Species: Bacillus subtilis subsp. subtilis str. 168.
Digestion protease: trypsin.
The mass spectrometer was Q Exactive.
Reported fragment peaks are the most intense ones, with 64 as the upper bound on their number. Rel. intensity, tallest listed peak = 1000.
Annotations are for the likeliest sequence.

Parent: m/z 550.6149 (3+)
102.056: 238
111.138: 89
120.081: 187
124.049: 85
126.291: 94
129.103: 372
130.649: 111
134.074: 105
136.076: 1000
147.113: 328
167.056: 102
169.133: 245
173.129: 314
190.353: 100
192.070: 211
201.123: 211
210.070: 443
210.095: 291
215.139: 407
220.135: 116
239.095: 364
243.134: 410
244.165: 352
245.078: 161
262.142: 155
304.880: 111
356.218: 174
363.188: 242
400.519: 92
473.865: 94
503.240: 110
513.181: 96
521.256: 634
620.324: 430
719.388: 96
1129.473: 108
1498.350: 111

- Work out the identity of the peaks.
  a1	102.056
y1-H2O	129.103
y1	147.113
a2	215.139
b2	243.134
y2	262.142
b3	356.218
y3	363.188
y5	521.256
y6	620.324
y7	719.388

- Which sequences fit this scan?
  ELIISMDEVVGTTDK (prob. 0.99)

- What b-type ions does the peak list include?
  b2 and b3.

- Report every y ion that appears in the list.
  y1, y2, y3, y5, y6 and y7.